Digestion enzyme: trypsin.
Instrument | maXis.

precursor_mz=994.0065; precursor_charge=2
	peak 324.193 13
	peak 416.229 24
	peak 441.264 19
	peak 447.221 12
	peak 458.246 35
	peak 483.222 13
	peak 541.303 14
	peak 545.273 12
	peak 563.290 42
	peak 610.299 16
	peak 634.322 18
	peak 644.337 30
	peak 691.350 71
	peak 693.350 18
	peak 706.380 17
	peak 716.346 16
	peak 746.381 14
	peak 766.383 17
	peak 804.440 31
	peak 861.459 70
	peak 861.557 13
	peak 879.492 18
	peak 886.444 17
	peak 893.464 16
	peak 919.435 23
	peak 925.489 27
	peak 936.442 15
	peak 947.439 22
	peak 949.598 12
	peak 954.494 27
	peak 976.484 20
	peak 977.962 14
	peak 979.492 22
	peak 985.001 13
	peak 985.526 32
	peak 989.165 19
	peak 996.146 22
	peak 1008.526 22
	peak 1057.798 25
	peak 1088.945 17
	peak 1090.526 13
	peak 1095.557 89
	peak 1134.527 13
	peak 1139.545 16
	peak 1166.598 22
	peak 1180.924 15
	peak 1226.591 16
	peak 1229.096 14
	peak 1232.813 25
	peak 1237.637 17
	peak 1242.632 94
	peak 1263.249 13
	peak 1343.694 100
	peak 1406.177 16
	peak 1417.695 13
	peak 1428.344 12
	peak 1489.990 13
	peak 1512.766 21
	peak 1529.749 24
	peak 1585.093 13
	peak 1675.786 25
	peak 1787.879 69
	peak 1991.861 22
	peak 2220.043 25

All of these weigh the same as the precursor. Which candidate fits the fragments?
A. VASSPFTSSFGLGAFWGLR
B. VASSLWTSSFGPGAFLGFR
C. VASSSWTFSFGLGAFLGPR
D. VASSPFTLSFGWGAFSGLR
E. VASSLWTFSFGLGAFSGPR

Answer: E

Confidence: high, 99%
Assigned peaks:
y13	1343.694
y12	1242.632
y11	1095.557
y7	691.350
y9	861.459
y5	563.290
y8	804.440
b6	644.337
y14	1529.749
y4	416.229
b9	979.492
y10	1008.526
y6	634.322
parent-H2O++	985.001
internal TFSF	483.222
y5-H2O	545.273